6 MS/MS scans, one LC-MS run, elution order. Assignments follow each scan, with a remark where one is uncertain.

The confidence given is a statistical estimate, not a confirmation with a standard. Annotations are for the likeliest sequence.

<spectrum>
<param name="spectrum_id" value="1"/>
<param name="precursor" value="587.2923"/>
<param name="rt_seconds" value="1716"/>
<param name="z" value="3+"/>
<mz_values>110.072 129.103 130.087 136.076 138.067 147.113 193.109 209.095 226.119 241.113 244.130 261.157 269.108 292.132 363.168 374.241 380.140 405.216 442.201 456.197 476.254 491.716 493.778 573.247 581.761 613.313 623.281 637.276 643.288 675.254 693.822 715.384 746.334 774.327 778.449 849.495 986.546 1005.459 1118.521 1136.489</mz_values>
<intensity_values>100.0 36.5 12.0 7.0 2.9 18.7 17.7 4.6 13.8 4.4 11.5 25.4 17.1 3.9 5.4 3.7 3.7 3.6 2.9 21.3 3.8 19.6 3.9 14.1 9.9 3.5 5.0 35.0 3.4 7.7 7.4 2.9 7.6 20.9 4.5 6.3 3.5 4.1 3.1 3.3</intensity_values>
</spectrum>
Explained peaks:
m/z 147.11: y1 +K
m/z 261.16: y2 +N
m/z 374.24: y3 +I
m/z 778.45: y6 +YQL
m/z 849.50: y7 +A
m/z 986.55: y8 +H
m/z 493.78: y8++
m/z 269.11: b2 +HM
m/z 675.25: b6
m/z 774.33: b7 +V
m/z 456.20: b8++ +H
m/z 491.72: b9++ +A
m/z 573.25: b10++ +Y
m/z 637.28: b11++ +Q
m/z 693.82: b12++ +L
m/z 129.10: y1-H2O
m/z 130.09: y1-NH3
m/z 244.13: y2-NH3
m/z 380.14: b3-H2O
m/z 241.11: a2
m/z 746.33: a7
m/z 292.13: int YQ
m/z 363.17: int AYQ
m/z 405.22: int YQL
m/z 476.25: int AYQL
m/z 110.07: immonium H
m/z 136.08: immonium Y
Call: HMEGYGVHAYQLINK
Assignment confidence: 99%
Other contenders: none close
Error: +2.2 ppm

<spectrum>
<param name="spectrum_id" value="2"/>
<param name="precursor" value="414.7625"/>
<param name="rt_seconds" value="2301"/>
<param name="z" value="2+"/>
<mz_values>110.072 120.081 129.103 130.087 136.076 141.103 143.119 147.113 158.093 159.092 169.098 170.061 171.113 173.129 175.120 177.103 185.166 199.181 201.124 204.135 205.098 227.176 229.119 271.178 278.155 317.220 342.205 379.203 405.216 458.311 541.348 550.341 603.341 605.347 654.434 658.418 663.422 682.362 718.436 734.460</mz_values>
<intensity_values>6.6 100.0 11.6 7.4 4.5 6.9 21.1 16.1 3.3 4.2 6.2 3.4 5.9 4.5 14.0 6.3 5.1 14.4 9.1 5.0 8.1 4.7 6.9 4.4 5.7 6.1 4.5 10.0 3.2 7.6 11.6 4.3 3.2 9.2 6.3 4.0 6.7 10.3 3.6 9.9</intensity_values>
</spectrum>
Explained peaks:
m/z 147.11: y1 +K
m/z 204.14: y2 +G
m/z 317.22: y3 +L
m/z 658.42: y6 +DLI
m/z 171.11: b2 +AV
m/z 129.10: y1-H2O
m/z 130.09: y1-NH3
m/z 143.12: a2
Call: AVDLILGK
Assignment confidence: 70%
Other contenders: none close

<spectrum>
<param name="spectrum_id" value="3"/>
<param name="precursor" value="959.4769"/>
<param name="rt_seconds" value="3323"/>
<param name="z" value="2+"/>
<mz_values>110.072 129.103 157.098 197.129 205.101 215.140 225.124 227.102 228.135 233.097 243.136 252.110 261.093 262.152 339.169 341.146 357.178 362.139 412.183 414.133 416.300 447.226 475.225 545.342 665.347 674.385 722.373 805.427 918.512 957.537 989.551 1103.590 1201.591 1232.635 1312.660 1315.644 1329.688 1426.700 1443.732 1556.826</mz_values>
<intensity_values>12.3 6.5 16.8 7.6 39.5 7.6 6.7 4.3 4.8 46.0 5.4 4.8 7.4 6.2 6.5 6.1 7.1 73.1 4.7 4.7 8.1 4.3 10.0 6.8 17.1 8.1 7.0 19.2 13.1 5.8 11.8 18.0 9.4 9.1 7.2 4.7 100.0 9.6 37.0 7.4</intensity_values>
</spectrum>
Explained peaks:
m/z 416.30: y3 +LRK
m/z 545.34: y4 +E
m/z 674.39: y5 +E
m/z 805.43: y6 +M
m/z 918.51: y7 +I
m/z 989.55: y8 +A
m/z 1103.59: y9 +N
m/z 1232.64: y10 +E
m/z 1329.69: y11 +P
m/z 665.35: y11++
m/z 1443.73: y12 +N
m/z 722.37: y12++
m/z 1556.83: y13 +I
m/z 233.10: b2 +TM
m/z 362.14: b3 +E
m/z 475.23: b4 +I
m/z 129.10: y1-H2O
m/z 1312.66: y11-NH3
m/z 1426.70: y12-NH3
m/z 205.10: a2
m/z 447.23: a4
m/z 215.14: int EI-CO
m/z 225.12: int EI-H2O
m/z 227.10: int PE
m/z 228.14: int IN
m/z 243.14: int EI
m/z 261.09: int ME
m/z 339.17: int EIN-H2O
m/z 341.15: int NPE
m/z 357.18: int EIN
m/z 412.18: int PENA
Call: TMEINPENAIMEELRK
Assignment confidence: 99%
Other contenders: none close
Error: +3.0 ppm

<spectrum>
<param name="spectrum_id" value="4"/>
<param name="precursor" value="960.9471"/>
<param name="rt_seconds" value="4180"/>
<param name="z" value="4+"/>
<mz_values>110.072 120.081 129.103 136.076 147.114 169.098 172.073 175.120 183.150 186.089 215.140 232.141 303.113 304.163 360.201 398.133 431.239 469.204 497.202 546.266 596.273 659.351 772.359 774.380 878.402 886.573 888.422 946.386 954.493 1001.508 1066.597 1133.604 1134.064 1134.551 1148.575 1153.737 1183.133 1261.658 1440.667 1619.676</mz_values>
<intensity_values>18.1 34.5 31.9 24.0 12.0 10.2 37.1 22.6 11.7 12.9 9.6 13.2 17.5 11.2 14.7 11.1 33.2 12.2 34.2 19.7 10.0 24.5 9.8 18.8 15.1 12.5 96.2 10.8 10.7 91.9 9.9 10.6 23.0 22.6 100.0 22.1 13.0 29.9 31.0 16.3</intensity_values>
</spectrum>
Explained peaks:
m/z 175.12: y1 +R
m/z 304.16: y2 +E
m/z 772.36: y12++
m/z 878.40: y14++ +PD
m/z 186.09: b2 +AN
m/z 120.08: immonium F
Call: ANFLSDDDFEPPLIPAETIPDPEDKKPEDWDER
Assignment confidence: 60%
Other contenders: none close

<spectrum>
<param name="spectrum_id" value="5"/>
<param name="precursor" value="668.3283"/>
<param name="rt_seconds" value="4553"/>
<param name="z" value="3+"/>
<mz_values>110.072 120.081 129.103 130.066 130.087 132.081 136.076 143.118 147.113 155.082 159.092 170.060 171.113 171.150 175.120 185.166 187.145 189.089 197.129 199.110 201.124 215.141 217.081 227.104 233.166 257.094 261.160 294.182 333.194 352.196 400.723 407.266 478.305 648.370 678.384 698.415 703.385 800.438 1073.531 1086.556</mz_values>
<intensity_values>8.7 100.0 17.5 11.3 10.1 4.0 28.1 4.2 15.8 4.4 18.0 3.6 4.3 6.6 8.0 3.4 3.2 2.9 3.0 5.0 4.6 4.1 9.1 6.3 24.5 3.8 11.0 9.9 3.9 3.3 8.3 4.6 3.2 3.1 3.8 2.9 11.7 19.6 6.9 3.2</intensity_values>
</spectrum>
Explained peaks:
m/z 147.11: y1 +K
m/z 261.16: y3 +GG
m/z 703.39: y7
m/z 352.20: y7++
m/z 800.44: y8 +P
m/z 400.72: y8++
m/z 129.10: y1-H2O
m/z 130.09: y1-NH3
m/z 143.12: int GI-CO
m/z 171.11: int GI
m/z 187.15: int LT-CO
m/z 197.13: int LT-H2O
m/z 215.14: int LT
m/z 120.08: immonium F
m/z 159.09: immonium W
Call: GWDQGILGGDGFPPMLTGGK
Assignment confidence: 60%
Other contenders: none close

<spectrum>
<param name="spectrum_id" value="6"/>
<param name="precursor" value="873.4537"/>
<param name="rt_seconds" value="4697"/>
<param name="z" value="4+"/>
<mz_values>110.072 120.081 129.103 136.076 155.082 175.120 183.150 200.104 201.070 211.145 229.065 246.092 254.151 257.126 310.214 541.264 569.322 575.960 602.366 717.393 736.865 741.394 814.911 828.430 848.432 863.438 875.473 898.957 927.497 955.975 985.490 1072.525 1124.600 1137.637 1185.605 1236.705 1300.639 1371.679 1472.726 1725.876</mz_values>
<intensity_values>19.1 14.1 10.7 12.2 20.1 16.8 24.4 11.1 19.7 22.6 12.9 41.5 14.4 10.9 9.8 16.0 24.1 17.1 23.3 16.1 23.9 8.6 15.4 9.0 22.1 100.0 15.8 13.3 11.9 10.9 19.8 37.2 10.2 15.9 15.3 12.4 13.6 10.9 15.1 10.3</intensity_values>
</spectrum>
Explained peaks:
m/z 175.12: y1 +R
m/z 602.37: y6
m/z 717.39: y7 +D
m/z 848.43: y8 +M
m/z 985.49: y9 +H
m/z 1072.53: y10 +S
m/z 1185.61: y11 +I
m/z 1300.64: y12 +D
m/z 1371.68: y13 +A
m/z 1472.73: y14 +T
m/z 736.87: y14++
m/z 814.91: y16++ +GV
m/z 1725.88: y17 +P
m/z 863.44: y17++
m/z 575.96: y17+++
m/z 898.96: y18++ +A
m/z 955.98: y19++ +N
m/z 246.09: b2 +MN
m/z 741.39: b7
m/z 229.07: b2-NH3
m/z 155.08: int PG
m/z 183.15: int PL-CO
m/z 211.15: int PL
m/z 254.15: int PGV
m/z 310.21: int PLV
m/z 541.26: int PGVTAD
m/z 110.07: immonium H
m/z 136.08: immonium Y
Call: MNPLVSVLHLYDVVNAPGVTADISHMDTGAVVR
Assignment confidence: 99%
Other contenders: none close
Error: +3.1 ppm

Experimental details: Protein cleavage by trypsin. Note that fragmentation was by HCD.